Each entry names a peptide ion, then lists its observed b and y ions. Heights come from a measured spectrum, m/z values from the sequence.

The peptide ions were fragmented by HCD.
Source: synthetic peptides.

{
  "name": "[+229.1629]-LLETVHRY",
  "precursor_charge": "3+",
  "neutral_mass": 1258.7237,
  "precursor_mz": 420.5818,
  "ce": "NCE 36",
  "masses": [182.081, 238.124, 287.658, 338.182, 343.254, 456.338, 475.241, 574.310, 585.381, 675.357, 686.429, 785.497, 804.400, 917.484],
  "heights": [2, 24, 4, 23, 100, 86, 87, 33, 82, 23, 23, 2, 6, 3],
  "ann": ["y1+", "y3++", "y4++", "y2+", "b1+", "b2+", "y3+", "y4+", "b3+", "y5+", "b4+", "b5+", "y6+", "y7+"]
}

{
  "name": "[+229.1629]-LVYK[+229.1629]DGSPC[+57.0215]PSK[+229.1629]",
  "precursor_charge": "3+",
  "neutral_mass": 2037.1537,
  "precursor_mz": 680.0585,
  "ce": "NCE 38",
  "masses": [280.684, 343.254, 360.699, 376.276, 409.226, 442.323, 463.308, 481.826, 539.339, 560.361, 567.850, 605.386, 611.366, 659.892, 717.395, 720.391, 739.908, 798.926, 817.444, 831.950, 848.461, 904.476, 961.497, 1076.524, 1077.671, 1134.692, 1221.724],
  "heights": [4, 39, 4, 29, 9, 25, 9, 6, 85, 100, 20, 9, 48, 3, 10, 13, 18, 16, 58, 4, 28, 8, 34, 9, 6, 4, 8],
  "ann": ["y3++", "b1+", "y4++", "y1+", "y5++", "b2+", "y2+", "b4++", "b5++", "y3+", "b6++", "b3+", "b7++", "b8++", "y9++", "y4+", "b9++", "y10++", "y5+", "b11++", "y11++", "y6+", "y7+", "y8+", "b5+", "b6+", "b7+"]
}

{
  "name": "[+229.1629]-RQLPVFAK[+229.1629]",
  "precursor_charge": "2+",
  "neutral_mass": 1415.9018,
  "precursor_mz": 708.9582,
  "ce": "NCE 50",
  "masses": [362.737, 376.276, 386.271, 447.313, 514.330, 594.381, 627.414, 693.450, 724.467, 790.502],
  "heights": [7, 54, 100, 26, 23, 21, 5, 5, 3, 18],
  "ann": ["b4++", "y1+", "b1+", "y2+", "b2+", "y3+", "b3+", "y4+", "b4+", "y5+"]
}

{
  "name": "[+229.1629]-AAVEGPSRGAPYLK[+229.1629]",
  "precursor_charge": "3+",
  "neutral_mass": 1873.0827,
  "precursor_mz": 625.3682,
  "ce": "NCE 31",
  "masses": [301.207, 372.244, 375.242, 376.276, 471.313, 489.360, 499.285, 563.314, 600.355, 609.364, 611.841, 637.875, 652.423, 657.377, 693.372, 702.396, 749.476, 749.914, 751.930, 787.449, 820.513, 877.534],
  "heights": [10, 10, 16, 15, 12, 10, 19, 9, 51, 6, 2, 100, 6, 10, 6, 12, 33, 9, 11, 20, 4, 17],
  "ann": ["b1+", "b2+", "y4++", "y1+", "b3+", "y2+", "b8++", "b10++", "b4+", "y9++", "b11++", "y10++", "y3+", "b5+", "b12++", "y11++", "y4+", "b13++", "y12++", "y13++", "y5+", "y6+"]
}

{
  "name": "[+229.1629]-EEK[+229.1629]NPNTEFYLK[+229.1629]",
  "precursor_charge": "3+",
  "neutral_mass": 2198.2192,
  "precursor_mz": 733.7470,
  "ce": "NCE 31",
  "masses": [359.213, 376.276, 423.260, 480.282, 488.255, 489.360, 528.808, 585.830, 620.842, 636.353, 652.423, 677.864, 700.875, 774.409, 799.492, 845.513, 855.941, 912.483, 921.014, 928.534, 959.556, 1029.582, 1143.625, 1170.652, 1240.677, 1271.700, 1354.720, 1400.742],
  "heights": [10, 39, 14, 58, 12, 42, 13, 54, 7, 38, 48, 3, 100, 61, 55, 4, 46, 26, 17, 29, 20, 26, 7, 3, 28, 1, 4, 4],
  "ann": ["b1+", "y1+", "b3++", "b4++", "b2+", "y2+", "b5++", "b6++", "y8++", "b7++", "y3+", "y9++", "b8++", "b9++", "y4+", "b3+", "b10++", "b11++", "y11++", "y5+", "b4+", "y6+", "y7+", "b6+", "y8+", "b7+", "y9+", "b8+"]
}

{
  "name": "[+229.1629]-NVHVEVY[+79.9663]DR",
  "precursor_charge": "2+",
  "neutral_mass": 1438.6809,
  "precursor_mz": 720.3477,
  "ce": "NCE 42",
  "masses": [175.119, 290.146, 340.208, 344.213, 404.729, 443.282, 454.264, 499.211, 533.176, 580.340, 632.244, 679.409, 761.287, 808.451, 860.355, 907.520, 997.414, 1096.482],
  "heights": [82, 9, 12, 100, 37, 57, 7, 3, 12, 60, 22, 13, 9, 21, 23, 6, 21, 9],
  "ann": ["y1+", "y2+", "b4++", "b1+", "b5++", "b2+", "b6++", "y7++", "y3+", "b3+", "y4+", "b4+", "y5+", "b5+", "y6+", "b6+", "y7+", "y8+"]
}

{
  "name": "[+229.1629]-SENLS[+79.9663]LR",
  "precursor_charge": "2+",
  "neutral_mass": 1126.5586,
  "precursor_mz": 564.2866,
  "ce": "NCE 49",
  "masses": [175.119, 288.203, 317.202, 446.245, 560.288, 673.372],
  "heights": [100, 20, 25, 47, 57, 8],
  "ann": ["y1+", "y2+", "b1+", "b2+", "b3+", "b4+"]
}

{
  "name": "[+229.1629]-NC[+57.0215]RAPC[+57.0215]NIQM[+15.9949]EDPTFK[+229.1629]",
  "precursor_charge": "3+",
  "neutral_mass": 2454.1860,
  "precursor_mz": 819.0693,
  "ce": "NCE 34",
  "masses": [330.676, 344.213, 361.226, 366.195, 376.276, 418.739, 494.736, 504.244, 523.344, 551.758, 608.300, 624.392, 660.345, 672.329, 721.445, 731.382, 745.847, 810.368, 814.387, 867.882, 965.514, 966.932, 1102.508, 1112.550, 1215.592, 1343.651],
  "heights": [6, 4, 7, 3, 22, 1, 3, 1, 15, 20, 15, 10, 4, 32, 100, 3, 4, 5, 5, 28, 6, 1, 2, 2, 3, 2],
  "ann": ["b3++", "b1+", "y4++", "b4++", "y1+", "y5++", "b6++", "b2+", "y2+", "b7++", "b8++", "y3+", "b3+", "b9++", "y4+", "b4+", "b10++", "b11++", "y11++", "b12++", "y6+", "b14++", "b7+", "y7+", "b8+", "b9+"]
}

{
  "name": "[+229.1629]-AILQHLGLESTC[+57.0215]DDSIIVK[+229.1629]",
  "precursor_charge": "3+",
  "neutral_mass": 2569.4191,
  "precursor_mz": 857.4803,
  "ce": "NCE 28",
  "masses": [376.276, 396.750, 453.292, 475.344, 481.803, 527.375, 538.345, 588.428, 602.866, 646.382, 655.434, 696.906, 701.512, 788.544, 792.493, 834.435, 889.974, 891.948, 903.571, 905.577, 935.464, 992.006, 1018.598, 1048.548, 1178.629, 1366.708],
  "heights": [76, 54, 29, 81, 58, 9, 22, 90, 100, 30, 42, 10, 23, 34, 28, 55, 10, 43, 18, 11, 47, 47, 19, 24, 28, 21],
  "ann": ["y1+", "b5++", "b6++", "y2+", "b7++", "b3+", "b8++", "y3+", "b9++", "b10++", "b4+", "b11++", "y4+", "y5+", "b5+", "b13++", "y14++", "b14++", "y6+", "b6+", "b15++", "b16++", "y7+", "b17++", "y8+", "y10+"]
}

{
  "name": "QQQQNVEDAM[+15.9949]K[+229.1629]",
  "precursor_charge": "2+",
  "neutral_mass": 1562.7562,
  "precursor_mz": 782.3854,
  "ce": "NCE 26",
  "masses": [257.124, 376.276, 385.183, 513.242, 523.311, 594.348, 654.327, 838.418, 937.486, 1051.529, 1179.588, 1307.646],
  "heights": [33, 35, 15, 6, 16, 27, 22, 100, 34, 33, 15, 14],
  "ann": ["b2+", "y1+", "b3+", "b4+", "y2+", "y3+", "y9++", "y5+", "y6+", "y7+", "y8+", "y9+"]
}

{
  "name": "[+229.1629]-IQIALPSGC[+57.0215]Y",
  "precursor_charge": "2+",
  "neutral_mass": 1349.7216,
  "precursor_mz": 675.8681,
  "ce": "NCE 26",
  "masses": [182.081, 342.112, 343.254, 399.133, 471.313, 486.165, 583.218, 584.397, 655.434, 696.302, 768.518, 952.603, 1009.624, 1169.655],
  "heights": [2, 7, 1, 3, 2, 1, 48, 5, 25, 5, 100, 8, 11, 3],
  "ann": ["y1+", "y2+", "b1+", "y3+", "b2+", "y4+", "y5+", "b3+", "b4+", "y6+", "b5+", "b7+", "b8+", "b9+"]
}

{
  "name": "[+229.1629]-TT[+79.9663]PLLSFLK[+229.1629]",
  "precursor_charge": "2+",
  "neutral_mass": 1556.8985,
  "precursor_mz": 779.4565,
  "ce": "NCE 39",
  "masses": [331.218, 376.276, 489.360, 512.232, 636.428, 723.460, 835.453, 836.544, 949.628, 1046.681],
  "heights": [28, 63, 33, 24, 26, 47, 2, 25, 8, 100],
  "ann": ["b1+", "y1+", "y2+", "b2+", "y3+", "y4+", "b5+", "y5+", "y6+", "y7+"]
}

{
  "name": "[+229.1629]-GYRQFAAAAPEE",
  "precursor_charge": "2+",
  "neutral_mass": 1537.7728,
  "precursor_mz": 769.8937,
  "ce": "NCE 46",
  "masses": [148.060, 277.103, 287.192, 374.156, 450.255, 476.764, 512.282, 547.801, 606.356, 881.483, 952.520, 1023.557, 1094.594],
  "heights": [25, 25, 68, 100, 39, 96, 100, 36, 46, 20, 30, 52, 30],
  "ann": ["y1+", "y2+", "b1+", "y3+", "b2+", "b6++", "b7++", "b8++", "b3+", "b5+", "b6+", "b7+", "b8+"]
}